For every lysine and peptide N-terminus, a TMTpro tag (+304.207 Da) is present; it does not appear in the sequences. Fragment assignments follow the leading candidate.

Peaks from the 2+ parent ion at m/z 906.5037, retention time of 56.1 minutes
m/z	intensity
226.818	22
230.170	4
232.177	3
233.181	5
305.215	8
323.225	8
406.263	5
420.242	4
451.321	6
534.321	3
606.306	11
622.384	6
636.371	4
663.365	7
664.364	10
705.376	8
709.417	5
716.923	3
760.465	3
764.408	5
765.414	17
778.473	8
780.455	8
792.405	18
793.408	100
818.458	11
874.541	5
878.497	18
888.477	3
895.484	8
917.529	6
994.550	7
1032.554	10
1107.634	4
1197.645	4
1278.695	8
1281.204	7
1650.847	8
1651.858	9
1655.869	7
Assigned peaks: 451.321 = y(1) | 622.384 = y(3) | 709.417 = y(4) | 780.455 = y(5) | 895.484 = y(6) | 994.550 = y(7) | 1107.634 = y(8) | 420.242 = b(1) | 606.306 = b(3) | 705.376 = b(4) | 818.458 = b(5) | 917.529 = b(6) | 1032.554 = b(7) | 305.215 = cleaved tag
ID: N(deam)GEVLVDASGNK
Estimated confidence: confident
Could also be: none close
Calculated mass: 1810.9922 Da; Explained intensity: 26%; Backbone bonds with an ion: 9 of 11; Species: Bdellovibrio bacteriovorus; Observed mass: 1810.993 Da; Order taken from the database: G2-E3, G10-N11

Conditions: Enzyme: trypsin. The experiment used Orbitrap Fusion Lumos as its mass spectrometer.